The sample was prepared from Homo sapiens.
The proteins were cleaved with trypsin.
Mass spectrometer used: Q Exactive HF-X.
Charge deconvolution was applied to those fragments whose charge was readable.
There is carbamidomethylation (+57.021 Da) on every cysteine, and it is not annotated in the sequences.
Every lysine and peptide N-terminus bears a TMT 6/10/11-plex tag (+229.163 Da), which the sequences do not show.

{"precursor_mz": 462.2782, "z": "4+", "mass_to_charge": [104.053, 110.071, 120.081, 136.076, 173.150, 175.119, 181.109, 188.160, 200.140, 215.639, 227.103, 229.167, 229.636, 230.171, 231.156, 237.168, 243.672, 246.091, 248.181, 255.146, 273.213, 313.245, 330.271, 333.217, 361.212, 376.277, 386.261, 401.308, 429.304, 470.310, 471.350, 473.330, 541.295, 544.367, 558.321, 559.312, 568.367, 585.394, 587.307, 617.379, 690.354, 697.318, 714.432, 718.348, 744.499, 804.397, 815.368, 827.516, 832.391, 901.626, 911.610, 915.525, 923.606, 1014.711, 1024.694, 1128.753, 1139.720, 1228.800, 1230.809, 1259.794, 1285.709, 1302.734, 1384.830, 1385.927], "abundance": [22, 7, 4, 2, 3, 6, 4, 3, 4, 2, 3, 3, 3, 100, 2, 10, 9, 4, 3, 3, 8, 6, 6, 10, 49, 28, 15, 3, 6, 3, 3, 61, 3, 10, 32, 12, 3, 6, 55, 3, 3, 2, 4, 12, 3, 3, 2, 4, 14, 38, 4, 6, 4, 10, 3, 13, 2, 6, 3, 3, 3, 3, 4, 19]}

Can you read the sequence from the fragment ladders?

For precursor m/z 462.2782 and charge 4+: neutral mass 1845.084 Da.

For the y series, read from the C-terminus and start from water plus a proton (19.018):
y1 376.277: +357.259 = K(+229.16)
y2 473.330: +97.053 = P
y3 544.367: +71.037 = A
y4 901.626: +357.259 = K(+229.16)
y5 1014.711: +113.085 = L/I
y6 1128.753: +114.042 = N
y7 1259.794: +131.041 = M
Mass difference, last y ion to MH+: 586.30 = an unresolved gap

b fragments, read from the N-terminus, starting with one proton (1.007):
b1 361.212: +360.205 = M with the terminal +229.16
b3 587.307: +226.095 = possibly E + P (order not shown)
b4 718.348: +131.041 = M
b5 832.391: +114.043 = N
b7 1302.734: +470.343 = possibly K(+229.16) + L/I (order not shown)
From: last b ion; to: whole peptide (MH+ - H2O); difference: 525.35 = an unresolved gap

Reading, N- to C-terminus: M{226.095}MNLKAPK (unresolved stretches are given as masses). L = Leu or Ile.

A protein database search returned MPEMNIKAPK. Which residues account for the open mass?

The gap of 226.095 is PE, calculated 226.095.
Calculated mass 1845.082 Da; observed 1845.084 Da.

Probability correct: 0.99
Marked peaks:
mz,ion
376.28,y1
473.33,y2
237.17,y2^2
544.37,y3
901.63,y4
1014.71,y5
1128.75,y6
1259.79,y7
361.21,b1
587.31,b3
718.35,b4
832.39,b5
1302.73,b7
815.37,b5-NH3
1285.71,b7-NH3
333.22,a1
559.31,a3
690.35,a4
804.40,a5
227.10,int(PE)
246.09,int(MN)
401.31,int(KA-CO)
429.30,int(KA)
471.35,int(IK)
585.39,int(NIK)
104.05,imm(M)
230.17,whole tag